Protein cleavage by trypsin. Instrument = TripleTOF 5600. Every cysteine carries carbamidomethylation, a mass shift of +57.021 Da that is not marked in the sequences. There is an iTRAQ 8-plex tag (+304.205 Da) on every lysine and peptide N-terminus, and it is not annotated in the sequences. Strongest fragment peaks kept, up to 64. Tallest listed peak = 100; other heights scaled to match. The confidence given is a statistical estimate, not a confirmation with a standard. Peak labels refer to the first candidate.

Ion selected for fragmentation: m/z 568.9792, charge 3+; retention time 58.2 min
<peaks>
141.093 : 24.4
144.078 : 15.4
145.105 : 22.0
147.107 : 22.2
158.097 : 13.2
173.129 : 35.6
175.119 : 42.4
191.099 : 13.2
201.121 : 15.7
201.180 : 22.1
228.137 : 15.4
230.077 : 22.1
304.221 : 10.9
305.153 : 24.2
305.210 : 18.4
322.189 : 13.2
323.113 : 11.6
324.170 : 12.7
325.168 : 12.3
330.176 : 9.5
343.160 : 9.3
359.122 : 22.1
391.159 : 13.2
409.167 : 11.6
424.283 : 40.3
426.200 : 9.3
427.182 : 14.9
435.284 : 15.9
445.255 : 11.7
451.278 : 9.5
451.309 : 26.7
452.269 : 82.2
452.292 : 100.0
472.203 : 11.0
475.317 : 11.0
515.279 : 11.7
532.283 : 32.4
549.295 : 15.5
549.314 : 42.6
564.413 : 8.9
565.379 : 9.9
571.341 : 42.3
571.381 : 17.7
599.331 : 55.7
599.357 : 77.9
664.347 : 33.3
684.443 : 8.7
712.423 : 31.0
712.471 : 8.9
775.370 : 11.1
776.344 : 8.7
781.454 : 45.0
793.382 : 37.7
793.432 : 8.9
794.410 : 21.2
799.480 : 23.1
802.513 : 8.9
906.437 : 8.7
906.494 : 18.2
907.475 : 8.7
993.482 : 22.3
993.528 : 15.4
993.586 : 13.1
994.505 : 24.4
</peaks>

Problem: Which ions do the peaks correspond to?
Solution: 175.119: y1, 322.189: y2, 549.314: y4, 664.347: y5, 793.382: y6, 993.482: y8, 599.357: b2, 712.423: b3, 799.480: b4, 532.283: y4-NH3, 775.370: y6-H2O, 776.344: y6-NH3, 781.454: b4-H2O, 424.283: a1, 684.443: a3, 343.160: internal DNI, 359.122: internal EDN, 472.203: internal LEDN

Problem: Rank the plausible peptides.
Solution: FFLSLEDNIFR
Confidence: 0.99

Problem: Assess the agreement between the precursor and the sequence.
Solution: Calculated m/z 568.9803 implies an error of -1.9 ppm.